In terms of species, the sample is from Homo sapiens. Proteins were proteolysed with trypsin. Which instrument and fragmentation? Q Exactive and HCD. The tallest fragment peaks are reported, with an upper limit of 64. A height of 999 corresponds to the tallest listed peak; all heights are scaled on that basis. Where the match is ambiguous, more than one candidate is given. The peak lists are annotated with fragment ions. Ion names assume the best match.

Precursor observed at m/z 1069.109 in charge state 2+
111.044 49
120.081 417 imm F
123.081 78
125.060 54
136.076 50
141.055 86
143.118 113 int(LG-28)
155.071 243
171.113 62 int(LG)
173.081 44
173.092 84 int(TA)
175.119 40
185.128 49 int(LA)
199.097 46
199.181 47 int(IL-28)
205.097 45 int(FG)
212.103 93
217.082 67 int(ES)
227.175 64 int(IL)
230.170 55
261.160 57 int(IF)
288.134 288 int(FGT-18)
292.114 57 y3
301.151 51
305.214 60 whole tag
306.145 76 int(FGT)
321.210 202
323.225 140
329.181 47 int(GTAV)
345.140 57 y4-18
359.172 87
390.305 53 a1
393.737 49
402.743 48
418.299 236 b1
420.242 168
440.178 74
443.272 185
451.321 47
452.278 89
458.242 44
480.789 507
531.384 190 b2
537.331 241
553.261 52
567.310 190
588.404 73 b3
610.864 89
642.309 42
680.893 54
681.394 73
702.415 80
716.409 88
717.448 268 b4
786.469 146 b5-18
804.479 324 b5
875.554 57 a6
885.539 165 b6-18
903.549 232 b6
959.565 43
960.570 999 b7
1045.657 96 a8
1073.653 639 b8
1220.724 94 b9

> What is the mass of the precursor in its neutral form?
2136.203 Da, the result of (m/z minus 1.00728) times 2.

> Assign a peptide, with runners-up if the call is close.
[TMTpro]-LLGESVGIFGTAVILATDG
Assignment confidence: 0.99
Runners-up: none found

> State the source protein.
Transmembrane protein 101 (TMEM101, Q96IK0), residues 239 to 257.

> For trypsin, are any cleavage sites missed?
No missed sites.

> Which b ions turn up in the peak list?
b1, b2, b3, b4, b5, b6, b7, b8 and b9.

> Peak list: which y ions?
y3.